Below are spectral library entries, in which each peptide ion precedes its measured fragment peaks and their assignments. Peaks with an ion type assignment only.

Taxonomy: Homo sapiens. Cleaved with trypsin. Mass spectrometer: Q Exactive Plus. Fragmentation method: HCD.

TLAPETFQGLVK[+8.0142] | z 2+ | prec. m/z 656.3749
{141.103, 846} "internal AP-CO"
{155.128, 1489} "y1"
{169.098, 795} "internal AP"
{187.144, 9999} "a2"
{199.108, 1603} "internal PE-CO"
{215.140, 8734} "b2"
{227.103, 1832} "internal PE"
{254.196, 806} "y2"
{286.178, 1114} "b3"
{424.300, 938} "y4"
{504.789, 954} "y9-H2O++"
{505.286, 1179} "y9-H2O++ isotope"
{513.790, 3955} "y9++"
{699.429, 916} "y6"
{800.479, 2690} "y7"
{929.520, 1983} "y8"
{1026.572, 4377} "y9"
{1097.618, 2075} "y10"
Assignment confidence: 99%

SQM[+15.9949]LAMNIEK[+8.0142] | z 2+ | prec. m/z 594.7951
{137.117, 2183} "y1-H2O"
{155.128, 3384} "y1"
{216.098, 9999} "b2"
{266.160, 2191} "y2-H2O"
{284.170, 2217} "y2"
{363.134, 2825} "b3"
{511.298, 2217} "y4"
{642.340, 4369} "y5"
{713.375, 6644} "y6"
{826.456, 5500} "y7"
{909.498, 3852} "y8-CH4SO"
{973.492, 5546} "y8"
Assignment confidence: 99%

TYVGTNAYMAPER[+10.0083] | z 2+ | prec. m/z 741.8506
{185.127, 1233} "y1"
{216.097, 230} "internal TN"
{237.124, 9999} "a2"
{265.119, 5322} "b2"
{344.159, 234} "internal GTNA"
{364.188, 351} "b3"
{411.224, 1628} "y3"
{482.261, 1836} "y4"
{551.252, 263} "y10-H2O++"
{613.302, 1954} "y5"
{776.364, 2905} "y6"
{847.401, 1938} "y7"
{961.446, 2096} "y8"
{1062.493, 1271} "y9"
{1101.502, 776} "y10-H2O"
{1119.515, 6713} "y10"
{1200.568, 320} "y11-H2O"
{1218.583, 3740} "y11"
Assignment confidence: 99%

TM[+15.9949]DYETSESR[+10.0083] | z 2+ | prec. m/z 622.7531
{185.093, 2277} "b2-CH4SO"
{185.127, 854} "y1"
{249.090, 2362} "b2"
{272.159, 2692} "y2"
{300.119, 736} "b3-CH4SO"
{346.103, 770} "b3-H2O"
{364.117, 2254} "b3"
{488.239, 1568} "y4"
{589.277, 4501} "y5"
{718.324, 5060} "y6"
{881.390, 4319} "y7"
{978.401, 906} "y8-H2O"
{996.415, 9999} "y8"
Assignment confidence: 99%